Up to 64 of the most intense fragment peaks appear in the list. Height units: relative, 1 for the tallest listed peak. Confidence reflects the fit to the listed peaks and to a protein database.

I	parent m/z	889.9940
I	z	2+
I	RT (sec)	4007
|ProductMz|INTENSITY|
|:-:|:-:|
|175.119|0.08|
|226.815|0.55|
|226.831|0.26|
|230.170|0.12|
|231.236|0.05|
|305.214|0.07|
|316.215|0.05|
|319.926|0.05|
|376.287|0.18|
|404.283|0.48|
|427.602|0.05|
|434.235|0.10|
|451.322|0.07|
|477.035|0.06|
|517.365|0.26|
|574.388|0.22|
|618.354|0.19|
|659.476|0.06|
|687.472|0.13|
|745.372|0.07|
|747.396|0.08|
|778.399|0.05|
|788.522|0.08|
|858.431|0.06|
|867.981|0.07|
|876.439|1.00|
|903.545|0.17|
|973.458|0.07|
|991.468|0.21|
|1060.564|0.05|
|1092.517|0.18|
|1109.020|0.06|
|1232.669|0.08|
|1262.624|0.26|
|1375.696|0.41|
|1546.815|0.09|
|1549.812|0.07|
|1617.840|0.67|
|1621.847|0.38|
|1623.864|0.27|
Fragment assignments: y(1) (175.119) | intact tag (305.214) | a(1) (376.287) | b(1) (404.283) | y(4) (434.235) | b(2) (517.365) | b(3) (574.388) | y(6) (618.354) | a(4) (659.476) | b(4) (687.472) | y(7) (747.396) | b(5) (788.522) | y(8)-H2O (858.431) | y(8) (876.439) | b(6) (903.545) | y(9)-H2O (973.458) | y(9) (991.468) | y(10) (1092.517) | b(9) (1232.669) | y(12) (1262.624) | y(13) (1375.696)
Likeliest peptide: (+304.21)-VIGITN(+0.98)EEAISTAR
Confidence: 0.99
Other candidates: none
Theoretical neutral mass: 1777.9746 Da | Cleavages seen: 11 of 13 | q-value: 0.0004 | Precursor neutral mass: 1777.973 Da | Residues the ladder does not order: S11-A13

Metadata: Digest: trypsin. Data acquired on Orbitrap Fusion Lumos.